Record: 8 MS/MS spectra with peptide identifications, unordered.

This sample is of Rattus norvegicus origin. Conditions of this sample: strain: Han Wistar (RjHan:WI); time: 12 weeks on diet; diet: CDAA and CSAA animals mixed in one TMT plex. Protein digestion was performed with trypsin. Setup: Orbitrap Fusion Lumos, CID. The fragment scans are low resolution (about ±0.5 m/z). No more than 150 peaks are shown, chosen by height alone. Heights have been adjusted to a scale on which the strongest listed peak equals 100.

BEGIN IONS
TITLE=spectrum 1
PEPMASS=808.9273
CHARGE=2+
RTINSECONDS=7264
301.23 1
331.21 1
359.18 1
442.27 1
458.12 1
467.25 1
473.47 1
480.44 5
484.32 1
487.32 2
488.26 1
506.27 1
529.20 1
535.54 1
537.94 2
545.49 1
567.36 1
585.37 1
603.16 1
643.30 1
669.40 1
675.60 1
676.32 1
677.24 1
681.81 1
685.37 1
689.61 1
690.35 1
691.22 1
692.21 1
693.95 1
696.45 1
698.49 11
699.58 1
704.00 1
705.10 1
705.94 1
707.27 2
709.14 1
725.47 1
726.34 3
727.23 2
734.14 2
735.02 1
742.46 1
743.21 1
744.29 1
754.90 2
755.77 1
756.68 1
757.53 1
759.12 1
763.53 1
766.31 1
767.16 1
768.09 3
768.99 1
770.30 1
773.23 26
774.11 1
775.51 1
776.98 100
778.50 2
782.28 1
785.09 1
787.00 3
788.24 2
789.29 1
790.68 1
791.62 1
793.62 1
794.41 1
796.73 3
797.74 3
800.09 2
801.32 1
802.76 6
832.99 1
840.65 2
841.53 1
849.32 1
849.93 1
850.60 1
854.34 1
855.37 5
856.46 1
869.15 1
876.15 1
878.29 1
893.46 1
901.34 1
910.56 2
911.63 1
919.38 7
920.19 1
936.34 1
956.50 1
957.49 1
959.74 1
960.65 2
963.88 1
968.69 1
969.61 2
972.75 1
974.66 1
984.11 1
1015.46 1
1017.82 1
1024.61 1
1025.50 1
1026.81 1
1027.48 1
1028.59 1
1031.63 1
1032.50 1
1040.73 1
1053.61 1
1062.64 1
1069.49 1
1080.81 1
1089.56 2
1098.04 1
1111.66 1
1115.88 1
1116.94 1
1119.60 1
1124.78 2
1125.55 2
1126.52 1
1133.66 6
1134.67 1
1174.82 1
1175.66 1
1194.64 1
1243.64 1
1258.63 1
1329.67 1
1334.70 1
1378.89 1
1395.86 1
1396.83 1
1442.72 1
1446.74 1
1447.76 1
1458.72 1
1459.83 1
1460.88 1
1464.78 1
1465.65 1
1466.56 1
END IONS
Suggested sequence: [+229.1629]-EM[+15.9949]SNPDITPVLR
Certainty: 0.90
Mods: a TMT 6/10/11-plex tag on the N-terminus and oxidation on M2; Formula: C66[13C]4H118N17[15N]O23S; Precursor mass error: -2.6 ppm; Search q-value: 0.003; Neutral mass: 1615.840 Da
Peak annotations:
ion	m/z
y(6)	698.49
y(6) M+1	699.58
precursor-H2O²⁺	800.09
y(8)	910.56
y(8) M+1	911.63
b(6)	919.38
b(6) M+1	920.19
b(8)	1133.66
b(8) M+1	1134.67

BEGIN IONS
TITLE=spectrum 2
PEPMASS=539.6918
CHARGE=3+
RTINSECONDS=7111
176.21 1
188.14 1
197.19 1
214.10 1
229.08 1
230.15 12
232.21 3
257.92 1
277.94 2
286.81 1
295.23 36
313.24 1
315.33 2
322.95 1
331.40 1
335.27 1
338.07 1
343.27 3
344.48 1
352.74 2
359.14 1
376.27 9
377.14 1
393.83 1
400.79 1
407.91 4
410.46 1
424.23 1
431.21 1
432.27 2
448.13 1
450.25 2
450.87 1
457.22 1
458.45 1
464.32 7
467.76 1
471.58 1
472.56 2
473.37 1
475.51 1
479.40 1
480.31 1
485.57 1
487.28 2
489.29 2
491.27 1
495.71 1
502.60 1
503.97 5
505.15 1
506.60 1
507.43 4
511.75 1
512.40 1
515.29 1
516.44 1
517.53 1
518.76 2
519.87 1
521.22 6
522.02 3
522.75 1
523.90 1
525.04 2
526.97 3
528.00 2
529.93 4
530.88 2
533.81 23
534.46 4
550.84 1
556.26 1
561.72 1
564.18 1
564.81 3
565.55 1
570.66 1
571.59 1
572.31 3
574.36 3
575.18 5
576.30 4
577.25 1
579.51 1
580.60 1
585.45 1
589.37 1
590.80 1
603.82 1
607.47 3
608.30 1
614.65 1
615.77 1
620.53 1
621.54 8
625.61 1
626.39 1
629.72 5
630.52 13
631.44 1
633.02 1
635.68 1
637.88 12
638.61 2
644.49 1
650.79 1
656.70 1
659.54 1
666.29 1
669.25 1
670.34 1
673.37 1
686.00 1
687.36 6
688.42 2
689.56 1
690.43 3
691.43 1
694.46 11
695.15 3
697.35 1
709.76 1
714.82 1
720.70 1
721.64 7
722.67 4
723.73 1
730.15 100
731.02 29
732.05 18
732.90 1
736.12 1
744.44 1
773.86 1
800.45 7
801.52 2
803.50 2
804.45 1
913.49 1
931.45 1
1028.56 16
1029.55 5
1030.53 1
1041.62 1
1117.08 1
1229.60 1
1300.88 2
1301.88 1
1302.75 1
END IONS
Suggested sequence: [+229.1629]-INK[+229.1629]LNSIK[+229.1629]
Certainty: 0.99
Mods: a TMT 6/10/11-plex tag on the N-terminus, a TMT 6/10/11-plex tag on K3 and a TMT 6/10/11-plex tag on K8; Formula: C65[13C]12H136N15[15N]3O18; Precursor mass error: -3.6 ppm; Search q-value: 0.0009; Neutral mass: 1616.054 Da
Peak annotations:
ion	m/z
b(1)	343.27
y(1)	376.27
y(1) M+1	377.14
b(3)²⁺	407.91
b(4)²⁺	464.32
y(2)	489.29
b(5)²⁺	521.22
precursor-H2O³⁺	533.81
b(6)²⁺	564.81
b(7)²⁺	621.54
y(7)²⁺	637.88
y(4)	690.43
y(4) M+1	691.43

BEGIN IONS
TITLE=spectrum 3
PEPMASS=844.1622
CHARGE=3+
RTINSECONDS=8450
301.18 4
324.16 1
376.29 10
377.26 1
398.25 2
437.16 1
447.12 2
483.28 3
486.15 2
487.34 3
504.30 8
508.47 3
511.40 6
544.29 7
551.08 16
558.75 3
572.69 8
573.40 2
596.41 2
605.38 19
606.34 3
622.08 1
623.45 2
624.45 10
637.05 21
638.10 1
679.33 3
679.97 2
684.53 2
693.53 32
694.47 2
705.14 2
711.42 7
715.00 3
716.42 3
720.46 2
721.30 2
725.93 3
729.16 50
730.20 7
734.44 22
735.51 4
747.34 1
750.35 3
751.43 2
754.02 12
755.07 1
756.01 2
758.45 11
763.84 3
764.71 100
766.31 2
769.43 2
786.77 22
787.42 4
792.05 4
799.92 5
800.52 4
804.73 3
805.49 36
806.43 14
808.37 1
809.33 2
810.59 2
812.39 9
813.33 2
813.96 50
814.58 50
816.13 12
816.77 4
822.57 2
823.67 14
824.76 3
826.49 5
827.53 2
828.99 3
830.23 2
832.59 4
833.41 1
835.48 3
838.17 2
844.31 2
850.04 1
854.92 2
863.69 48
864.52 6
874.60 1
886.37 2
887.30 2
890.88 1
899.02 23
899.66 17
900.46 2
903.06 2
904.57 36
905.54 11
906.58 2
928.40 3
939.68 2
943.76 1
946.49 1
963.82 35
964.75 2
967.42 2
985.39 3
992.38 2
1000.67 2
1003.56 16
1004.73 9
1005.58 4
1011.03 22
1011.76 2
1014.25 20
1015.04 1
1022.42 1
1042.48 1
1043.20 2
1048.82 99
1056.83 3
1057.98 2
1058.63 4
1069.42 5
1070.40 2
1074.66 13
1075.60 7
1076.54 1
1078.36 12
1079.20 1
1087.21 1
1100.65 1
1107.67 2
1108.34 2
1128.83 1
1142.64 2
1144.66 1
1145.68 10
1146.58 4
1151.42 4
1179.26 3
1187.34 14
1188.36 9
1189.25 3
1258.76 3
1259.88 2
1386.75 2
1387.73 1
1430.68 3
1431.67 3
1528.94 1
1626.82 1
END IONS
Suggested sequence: [+229.1629]-SVGK[+229.1629]ANEQLAAVVAETQK[+229.1629]
Certainty: 0.99
Mods: a TMT 6/10/11-plex tag on the N-terminus, a TMT 6/10/11-plex tag on K4 and a TMT 6/10/11-plex tag on K18; Formula: C102[13C]12H195N26[15N]3O34; Precursor mass error: -3.4 ppm; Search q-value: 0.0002; Neutral mass: 2529.465 Da
Peak annotations:
ion	m/z
y(1)	376.29
y(1) M+1	377.26
y(2)-NH3	487.34
y(2)	504.30
b(6)²⁺	508.47
y(3)	605.38
y(3) M+1	606.34
b(8)²⁺	637.05
b(9)²⁺	693.53
y(4)-H2O	716.42
b(10)²⁺	729.16
y(4)	734.44
y(4) M+1	735.51
y(12)²⁺	758.45
b(11)²⁺	764.71
y(5)-H2O	787.42
y(5)	805.49
y(5) M+1	806.43
b(12)²⁺	813.96
b(13)²⁺	863.69
b(14)²⁺	899.02
y(6)	904.57
y(6) M+1	905.54
b(15)²⁺	963.82
y(7)	1003.56
y(7) M+1	1004.73
b(16)²⁺	1014.25
y(8)	1074.66
y(8) M+1	1075.60
b(17)²⁺	1078.36
y(9)	1145.68
y(9) M+1	1146.58
y(10)	1258.76
y(10) M+1	1259.88

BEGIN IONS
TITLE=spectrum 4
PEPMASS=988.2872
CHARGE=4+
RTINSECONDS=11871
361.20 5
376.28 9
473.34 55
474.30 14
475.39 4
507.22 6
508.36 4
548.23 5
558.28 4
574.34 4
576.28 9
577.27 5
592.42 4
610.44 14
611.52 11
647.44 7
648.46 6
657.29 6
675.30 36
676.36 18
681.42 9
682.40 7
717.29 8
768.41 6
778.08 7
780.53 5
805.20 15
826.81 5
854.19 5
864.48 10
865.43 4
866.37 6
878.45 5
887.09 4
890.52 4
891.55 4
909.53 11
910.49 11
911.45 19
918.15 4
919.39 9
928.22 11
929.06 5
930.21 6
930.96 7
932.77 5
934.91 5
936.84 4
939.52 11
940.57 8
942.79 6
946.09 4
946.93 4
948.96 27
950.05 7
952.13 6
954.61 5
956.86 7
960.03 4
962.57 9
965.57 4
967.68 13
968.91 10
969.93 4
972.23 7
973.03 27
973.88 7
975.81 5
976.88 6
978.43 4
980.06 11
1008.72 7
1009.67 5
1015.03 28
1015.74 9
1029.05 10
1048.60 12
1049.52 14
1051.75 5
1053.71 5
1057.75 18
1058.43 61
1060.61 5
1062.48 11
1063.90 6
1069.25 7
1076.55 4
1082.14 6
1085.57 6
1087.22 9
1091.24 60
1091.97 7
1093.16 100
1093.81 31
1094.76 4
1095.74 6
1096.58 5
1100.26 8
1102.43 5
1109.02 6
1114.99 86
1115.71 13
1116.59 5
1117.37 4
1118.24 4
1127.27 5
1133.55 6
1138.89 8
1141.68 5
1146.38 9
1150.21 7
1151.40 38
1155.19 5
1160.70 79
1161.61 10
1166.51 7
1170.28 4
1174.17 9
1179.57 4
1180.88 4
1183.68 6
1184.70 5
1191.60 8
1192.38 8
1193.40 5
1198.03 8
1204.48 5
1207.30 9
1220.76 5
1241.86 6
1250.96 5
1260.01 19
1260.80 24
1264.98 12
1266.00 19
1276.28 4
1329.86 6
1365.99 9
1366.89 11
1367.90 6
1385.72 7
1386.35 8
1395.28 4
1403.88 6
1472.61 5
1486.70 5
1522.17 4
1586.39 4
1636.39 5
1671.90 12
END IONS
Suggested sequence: [+229.1629]-MAGSVPPALQLEDLTTLEERHPDLVVEVAHPK[+229.1629]
Certainty: 0.99
Mods: a TMT 6/10/11-plex tag on the N-terminus and a TMT 6/10/11-plex tag on K32; Formula: C170[13C]8H291N43[15N]2O53S; Precursor mass error: -4.9 ppm; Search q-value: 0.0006; Neutral mass: 3949.120 Da
Peak annotations:
ion	m/z
b(1)	361.20
y(1)	376.28
y(2)	473.34
y(2) M+1	474.30
b(4)	576.28
y(3)	610.44
b(5)	675.30
b(5) M+1	676.36
y(4)	681.42
y(5)	780.53
y(6)	909.53
b(18)²⁺	1048.60
y(16)²⁺	1049.52
b(9)	1053.71
b(27)³⁺	1057.75
b(20)²⁺ or y(31)-H2O³⁺	1191.60
y(9)	1220.76
b(21)²⁺	1260.01
b(23)²⁺	1365.99

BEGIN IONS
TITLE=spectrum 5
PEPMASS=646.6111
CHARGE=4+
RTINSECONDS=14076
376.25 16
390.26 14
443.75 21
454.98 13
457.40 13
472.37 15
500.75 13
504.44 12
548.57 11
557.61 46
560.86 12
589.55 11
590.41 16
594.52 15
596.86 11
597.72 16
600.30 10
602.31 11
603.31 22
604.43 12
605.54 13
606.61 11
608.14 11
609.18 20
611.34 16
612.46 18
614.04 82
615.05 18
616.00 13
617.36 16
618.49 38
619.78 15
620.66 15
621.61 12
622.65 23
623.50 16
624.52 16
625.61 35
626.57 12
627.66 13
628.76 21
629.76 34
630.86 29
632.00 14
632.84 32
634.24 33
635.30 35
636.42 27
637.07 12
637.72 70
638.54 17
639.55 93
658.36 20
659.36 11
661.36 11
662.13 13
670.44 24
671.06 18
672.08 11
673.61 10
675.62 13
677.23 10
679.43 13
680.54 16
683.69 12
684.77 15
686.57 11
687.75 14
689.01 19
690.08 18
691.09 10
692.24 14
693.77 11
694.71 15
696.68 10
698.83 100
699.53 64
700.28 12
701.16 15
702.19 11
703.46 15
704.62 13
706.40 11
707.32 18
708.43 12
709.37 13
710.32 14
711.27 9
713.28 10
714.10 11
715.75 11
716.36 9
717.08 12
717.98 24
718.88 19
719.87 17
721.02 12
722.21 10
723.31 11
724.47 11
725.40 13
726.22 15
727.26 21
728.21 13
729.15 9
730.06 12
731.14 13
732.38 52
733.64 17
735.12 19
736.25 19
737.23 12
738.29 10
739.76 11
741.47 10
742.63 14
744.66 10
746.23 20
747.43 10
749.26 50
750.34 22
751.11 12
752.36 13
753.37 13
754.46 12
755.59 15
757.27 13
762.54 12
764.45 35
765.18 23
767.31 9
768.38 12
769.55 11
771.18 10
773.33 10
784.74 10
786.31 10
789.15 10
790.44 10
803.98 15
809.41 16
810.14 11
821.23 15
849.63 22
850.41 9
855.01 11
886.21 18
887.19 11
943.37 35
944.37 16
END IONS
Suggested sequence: [+229.1629]-K[+229.1629]NIVSLLLGMLGHDEDNTR
Certainty: 0.99
Mods: a TMT 6/10/11-plex tag on the N-terminus and a TMT 6/10/11-plex tag on K1; Formula: C106[13C]8H193N29[15N]2O34S; Precursor mass error: -4.0 ppm; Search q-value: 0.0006; Neutral mass: 2582.415 Da
Peak annotations:
ion	m/z
y(3)	390.26
b(6)²⁺ or y(15)³⁺	557.61
y(5)	634.24
b(9)²⁺	698.83
y(6)	749.26
y(6) M+1	750.34
b(10)²⁺	764.45
y(8)	943.37
y(8) M+1	944.37

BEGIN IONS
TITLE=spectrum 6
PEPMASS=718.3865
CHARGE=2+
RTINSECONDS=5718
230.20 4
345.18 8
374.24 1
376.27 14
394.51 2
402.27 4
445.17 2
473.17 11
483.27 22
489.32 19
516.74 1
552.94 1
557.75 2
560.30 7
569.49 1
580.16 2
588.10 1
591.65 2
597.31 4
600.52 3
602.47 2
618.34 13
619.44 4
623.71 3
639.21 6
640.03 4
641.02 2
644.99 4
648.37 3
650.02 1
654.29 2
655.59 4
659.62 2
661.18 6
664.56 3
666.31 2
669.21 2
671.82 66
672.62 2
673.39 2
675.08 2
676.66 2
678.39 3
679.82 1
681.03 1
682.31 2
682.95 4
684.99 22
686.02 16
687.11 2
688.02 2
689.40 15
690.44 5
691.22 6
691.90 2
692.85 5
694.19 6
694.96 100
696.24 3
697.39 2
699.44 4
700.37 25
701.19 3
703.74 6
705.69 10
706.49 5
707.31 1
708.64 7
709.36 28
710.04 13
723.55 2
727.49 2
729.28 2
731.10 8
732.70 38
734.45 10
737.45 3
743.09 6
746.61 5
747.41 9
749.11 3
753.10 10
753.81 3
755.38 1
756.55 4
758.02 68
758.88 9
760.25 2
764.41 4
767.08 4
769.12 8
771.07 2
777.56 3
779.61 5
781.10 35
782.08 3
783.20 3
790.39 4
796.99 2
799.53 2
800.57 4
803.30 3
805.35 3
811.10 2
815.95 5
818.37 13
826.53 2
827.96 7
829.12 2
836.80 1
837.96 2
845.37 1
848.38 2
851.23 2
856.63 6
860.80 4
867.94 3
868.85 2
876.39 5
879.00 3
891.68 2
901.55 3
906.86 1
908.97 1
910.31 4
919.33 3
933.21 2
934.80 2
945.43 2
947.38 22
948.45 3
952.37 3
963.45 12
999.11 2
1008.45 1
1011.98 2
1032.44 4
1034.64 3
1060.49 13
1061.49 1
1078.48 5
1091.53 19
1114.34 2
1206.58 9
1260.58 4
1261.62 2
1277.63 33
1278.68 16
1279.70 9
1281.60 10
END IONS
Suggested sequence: [+229.1629]-DGASEEEIK[+229.1629]
Certainty: 0.99
Mods: a TMT 6/10/11-plex tag on the N-terminus and a TMT 6/10/11-plex tag on K9; Formula: C55[13C]8H104N12[15N]2O23; Precursor mass error: -1.6 ppm; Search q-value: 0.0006; Neutral mass: 1434.758 Da
Peak annotations:
ion	m/z
b(1)	345.18
y(1)	376.27
b(2)	402.27
a(3)	445.17
b(3)	473.17
y(2)	489.32
b(4)	560.30
y(3)	618.34
y(3) M+1	619.44
b(5)	689.40
b(5) M+1	690.44
precursor-H2O²⁺	709.36
y(4)	747.41
a(6)	790.39
b(6)	818.37
y(5)	876.39
b(7)	947.38
b(7) M+1	948.45
y(6)	963.45
a(8)	1032.44
b(8)	1060.49
b(8) M+1	1061.49
y(8)	1091.53

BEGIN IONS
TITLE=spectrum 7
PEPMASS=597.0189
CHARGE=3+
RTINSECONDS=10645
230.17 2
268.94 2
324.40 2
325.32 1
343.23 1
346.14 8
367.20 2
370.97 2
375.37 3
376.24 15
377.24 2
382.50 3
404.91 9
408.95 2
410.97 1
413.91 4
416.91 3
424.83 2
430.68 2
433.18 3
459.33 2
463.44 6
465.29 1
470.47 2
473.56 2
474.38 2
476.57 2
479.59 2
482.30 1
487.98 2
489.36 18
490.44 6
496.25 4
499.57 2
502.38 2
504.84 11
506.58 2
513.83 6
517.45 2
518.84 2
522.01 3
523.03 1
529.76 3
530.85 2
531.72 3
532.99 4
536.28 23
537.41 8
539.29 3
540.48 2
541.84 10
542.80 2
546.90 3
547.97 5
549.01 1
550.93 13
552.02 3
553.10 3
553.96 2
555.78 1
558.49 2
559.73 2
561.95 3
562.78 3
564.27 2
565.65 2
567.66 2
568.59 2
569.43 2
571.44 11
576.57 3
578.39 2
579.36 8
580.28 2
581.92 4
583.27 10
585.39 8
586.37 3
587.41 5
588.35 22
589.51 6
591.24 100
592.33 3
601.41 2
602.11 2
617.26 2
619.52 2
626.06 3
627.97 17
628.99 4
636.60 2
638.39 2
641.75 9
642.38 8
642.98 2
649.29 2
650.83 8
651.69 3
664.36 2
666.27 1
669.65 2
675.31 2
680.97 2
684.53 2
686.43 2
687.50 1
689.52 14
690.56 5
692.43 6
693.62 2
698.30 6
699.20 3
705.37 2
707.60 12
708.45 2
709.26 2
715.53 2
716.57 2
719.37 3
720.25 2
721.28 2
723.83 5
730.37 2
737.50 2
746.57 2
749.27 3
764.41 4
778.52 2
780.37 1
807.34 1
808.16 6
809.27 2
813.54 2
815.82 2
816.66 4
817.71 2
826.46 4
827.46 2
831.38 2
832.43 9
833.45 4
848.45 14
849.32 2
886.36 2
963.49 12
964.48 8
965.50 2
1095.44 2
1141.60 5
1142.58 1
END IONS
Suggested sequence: [+229.1629]-DGGFLLMHTVLK[+229.1629]
Certainty: 0.99
Mods: a TMT 6/10/11-plex tag on the N-terminus and a TMT 6/10/11-plex tag on K12; Formula: C77[13C]8H139N17[15N]2O20S; Precursor mass error: -1.4 ppm; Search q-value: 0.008; Neutral mass: 1788.035 Da
Peak annotations:
ion	m/z
y(1)	376.24
y(1) M+1	377.24
y(2)	489.36
y(2) M+1	490.44
y(7)²⁺	536.28
b(8)-H2O²⁺	541.84
b(8)²⁺	550.93
y(3)-NH3	571.44
y(3)	588.35
y(3) M+1	589.51
precursor-H2O³⁺	591.24
b(10)-H2O²⁺	641.75
b(10)²⁺	650.83
y(4)	689.52
y(4) M+1	690.56
b(11)²⁺	707.60
b(5)	719.37
b(5) M+1	720.25
y(5)	826.46
y(5) M+1	827.46
b(6)	832.43
b(6) M+1	833.45
b(7)	963.49
b(7) M+1	964.48

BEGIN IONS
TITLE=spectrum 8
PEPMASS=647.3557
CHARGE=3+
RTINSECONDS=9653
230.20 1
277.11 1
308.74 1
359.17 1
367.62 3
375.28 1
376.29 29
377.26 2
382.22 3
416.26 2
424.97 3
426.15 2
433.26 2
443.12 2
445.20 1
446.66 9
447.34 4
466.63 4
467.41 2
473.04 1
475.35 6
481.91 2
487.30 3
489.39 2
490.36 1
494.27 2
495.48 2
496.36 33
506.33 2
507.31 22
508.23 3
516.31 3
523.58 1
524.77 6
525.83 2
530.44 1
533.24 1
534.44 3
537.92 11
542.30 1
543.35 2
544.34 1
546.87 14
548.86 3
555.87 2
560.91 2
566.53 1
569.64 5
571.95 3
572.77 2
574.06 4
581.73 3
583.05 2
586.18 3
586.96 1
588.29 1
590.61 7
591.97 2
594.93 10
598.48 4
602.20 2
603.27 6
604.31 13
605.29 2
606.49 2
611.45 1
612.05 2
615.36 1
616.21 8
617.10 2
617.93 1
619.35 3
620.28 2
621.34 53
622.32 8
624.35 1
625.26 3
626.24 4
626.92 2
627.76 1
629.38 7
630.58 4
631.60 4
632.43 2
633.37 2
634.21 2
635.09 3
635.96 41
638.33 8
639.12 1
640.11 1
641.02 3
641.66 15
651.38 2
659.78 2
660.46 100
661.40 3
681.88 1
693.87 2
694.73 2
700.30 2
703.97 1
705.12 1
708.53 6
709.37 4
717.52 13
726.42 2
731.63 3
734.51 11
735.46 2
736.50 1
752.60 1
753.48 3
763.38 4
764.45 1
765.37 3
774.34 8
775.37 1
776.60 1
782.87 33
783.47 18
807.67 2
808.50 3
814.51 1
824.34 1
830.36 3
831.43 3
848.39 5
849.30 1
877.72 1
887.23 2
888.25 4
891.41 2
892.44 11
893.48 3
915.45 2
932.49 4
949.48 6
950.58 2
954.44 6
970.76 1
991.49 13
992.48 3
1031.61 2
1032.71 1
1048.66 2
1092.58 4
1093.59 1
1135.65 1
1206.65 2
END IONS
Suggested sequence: [+42.0106]-SEK[+229.1629]FEVTNLNMK[+229.1629]
Certainty: 0.99
Mods: acetylation on the N-terminus, a TMT 6/10/11-plex tag on K3 and a TMT 6/10/11-plex tag on K12; Formula: C80[13C]8H144N18[15N]2O26S; Precursor mass error: -1.9 ppm; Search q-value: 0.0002; Neutral mass: 1939.045 Da
Peak annotations:
ion	m/z
y(1)	376.29
y(1) M+1	377.26
b(5)²⁺	446.66
y(6)²⁺	475.35
b(6)²⁺	496.36
y(2)	507.31
y(2) M+1	508.23
y(7)²⁺	524.77
b(7)-H2O²⁺	537.92
b(7)²⁺	546.87
b(8)-H2O²⁺	594.93
y(3)	621.34
y(3) M+1	622.32
precursor-H2O³⁺	641.66
b(9)²⁺	660.46
b(10)²⁺	717.52
y(4)	734.51
y(4) M+1	735.46
b(4)	763.38
b(4) M+1	764.45
b(11)²⁺	782.87
y(5)	848.39
y(5) M+1	849.30
b(5)	892.44
b(5) M+1	893.48
y(6)	949.48
y(6) M+1	950.58
b(6)	991.49
b(6) M+1	992.48
y(7)	1048.66
b(7)	1092.58
b(7) M+1	1093.59
b(8)	1206.65